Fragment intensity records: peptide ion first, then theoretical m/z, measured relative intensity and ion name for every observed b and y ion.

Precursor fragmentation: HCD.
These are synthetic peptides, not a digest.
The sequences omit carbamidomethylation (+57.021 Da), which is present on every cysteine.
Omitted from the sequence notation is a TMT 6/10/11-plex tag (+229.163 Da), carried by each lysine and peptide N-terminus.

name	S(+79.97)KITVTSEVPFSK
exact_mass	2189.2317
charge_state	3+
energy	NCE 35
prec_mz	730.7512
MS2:
(1222.688 1) y(9),(1123.620 3) y(8),(1022.572 3) y(7),
(935.540 2) y(6),(897.542 2) y(12) 2+,(806.497 6) y(5),
(742.412 7) b(9) 2+,(707.429 100) y(4),(692.878 17) b(8) 2+,
(628.357 2) b(7) 2+,(610.376 23) y(3),(584.841 2) b(6) 2+,
(534.317 4) b(5) 2+,(484.783 1) b(4) 2+,(463.308 35) y(2),
(434.259 7) b(3) 2+,(403.752 1) y(5) 2+,(397.169 4) b(1),
(377.717 2) b(2) 2+,(376.276 18) y(1),(354.218 21) y(4) 2+

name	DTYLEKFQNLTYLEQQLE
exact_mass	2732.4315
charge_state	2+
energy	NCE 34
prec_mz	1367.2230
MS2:
(1975.058 2) b(12),(1811.994 5) b(11),(1710.947 9) b(10),
(1597.863 10) b(9),(1483.820 10) b(8),(1355.761 11) b(7),
(1293.696 7) b(17) 2+,(1237.154 40) b(16) 2+,(1208.693 18) b(6),
(1173.125 55) b(15) 2+,(1109.096 88) b(14) 2+,(1044.574 70) b(13) 2+,
(988.032 86) b(12) 2+,(906.501 100) b(11) 2+,(855.977 71) b(10) 2+,
(851.435 21) b(5),(799.435 53) b(9) 2+,(722.392 16) b(4),
(609.308 19) b(3),(517.262 6) y(4),(446.245 12) b(2),
(389.203 7) y(3),(345.197 28) b(1),(261.145 9) y(2),
(148.060 9) y(1)

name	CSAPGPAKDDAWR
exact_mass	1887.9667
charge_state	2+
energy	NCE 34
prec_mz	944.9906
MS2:
(1714.862 12) b(12),(1499.780 15) y(12),(1457.746 19) b(10),
(1412.748 12) y(11),(1342.719 31) b(9),(1341.711 64) y(10),
(1244.658 13) y(9),(1187.637 17) y(8),(1019.547 5) y(6),
(870.434 5) b(7),(857.935 5) b(12) 2+,(764.895 5) b(11) 2+,
(750.394 3) y(12) 2+,(729.377 19) b(10) 2+,(706.878 3) y(11) 2+,
(702.344 11) b(5),(671.863 15) b(9) 2+,(671.359 22) y(10) 2+,
(662.289 8) y(5),(614.350 2) b(8) 2+,(594.322 3) y(8) 2+,
(548.270 59) b(3),(547.262 69) y(4),(477.233 60) b(2),
(432.235 100) y(3),(390.201 44) b(1),(361.198 8) y(2),
(175.119 48) y(1)